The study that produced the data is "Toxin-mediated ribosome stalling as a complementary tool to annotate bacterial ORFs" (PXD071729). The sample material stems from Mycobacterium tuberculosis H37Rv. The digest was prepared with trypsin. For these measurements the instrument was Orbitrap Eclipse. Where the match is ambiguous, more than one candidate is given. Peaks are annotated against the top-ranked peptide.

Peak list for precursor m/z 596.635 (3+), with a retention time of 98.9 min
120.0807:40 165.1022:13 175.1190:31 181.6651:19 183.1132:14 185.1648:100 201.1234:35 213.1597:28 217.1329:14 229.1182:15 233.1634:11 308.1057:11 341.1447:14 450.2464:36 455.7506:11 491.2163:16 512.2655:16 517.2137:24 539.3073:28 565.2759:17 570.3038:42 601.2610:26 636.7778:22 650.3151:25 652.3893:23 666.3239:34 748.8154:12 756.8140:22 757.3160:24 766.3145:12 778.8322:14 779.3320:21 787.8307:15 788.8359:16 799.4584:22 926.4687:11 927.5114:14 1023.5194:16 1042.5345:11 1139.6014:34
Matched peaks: y1 +R at 175.1190, y5 at 539.3073, y6 +L at 652.3893, y7 +F at 799.4584, y8 +Q at 927.5114, y9 +D at 1042.5345, y10 +P at 1139.6014, y10 2+ at 570.3038, y11 2+ +C(cam) at 650.3151, b2 +EV at 229.1182, y8-NH3 2+ at 455.7506, a2 at 201.1234, internal PDQ at 341.1447, imm. F at 120.0807
Proposed peptides:
* EVLFC(cam)PDQFLGAHVR [near certain]
Molecular formula: C81H122N22O22S | Bonds covered: 9 of 14 | Neutral mass: 1786.883 Da | Residues the ladder does not order: E1-V2, L3-F4, G11-V14